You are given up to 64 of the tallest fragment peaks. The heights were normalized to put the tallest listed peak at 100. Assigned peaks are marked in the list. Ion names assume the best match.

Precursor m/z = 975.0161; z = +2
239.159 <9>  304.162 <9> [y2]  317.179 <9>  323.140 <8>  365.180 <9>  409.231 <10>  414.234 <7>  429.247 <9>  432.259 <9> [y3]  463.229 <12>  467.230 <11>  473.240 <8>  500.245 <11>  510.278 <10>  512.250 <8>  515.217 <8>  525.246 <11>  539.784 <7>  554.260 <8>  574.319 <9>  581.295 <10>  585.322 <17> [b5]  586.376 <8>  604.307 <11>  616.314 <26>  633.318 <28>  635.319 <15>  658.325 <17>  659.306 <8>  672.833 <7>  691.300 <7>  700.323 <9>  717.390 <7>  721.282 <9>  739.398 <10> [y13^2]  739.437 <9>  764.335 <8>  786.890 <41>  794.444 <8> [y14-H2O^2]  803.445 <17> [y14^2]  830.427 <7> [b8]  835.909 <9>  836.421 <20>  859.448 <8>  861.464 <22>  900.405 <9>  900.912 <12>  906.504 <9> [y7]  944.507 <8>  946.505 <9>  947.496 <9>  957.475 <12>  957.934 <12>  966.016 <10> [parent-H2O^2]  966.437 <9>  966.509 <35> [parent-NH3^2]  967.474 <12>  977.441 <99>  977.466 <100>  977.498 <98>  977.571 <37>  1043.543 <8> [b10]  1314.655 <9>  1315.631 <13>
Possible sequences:
1. LDDKLGTSNVFIVDKER (confidence 90%)
PTMs: none; Precursor error: -4.6 ppm; Matched intensity: 14%; Cleavages seen: 7 of 16; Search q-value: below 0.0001; Neutral mass: 1948.018 Da; Order not fixed by the main ion series: L1-D3, G6-S8, N9-V10, F11-D14, E16-R17

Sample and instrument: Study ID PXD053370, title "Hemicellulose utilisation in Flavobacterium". The biological source of the sample is Flavobacterium sp. F52. Recorded for this sample: strain: DSM2064 (UW101); material: whole cells; medium: minimal A medium with glucose. Digestion: trypsin. The instrument was Orbitrap Fusion.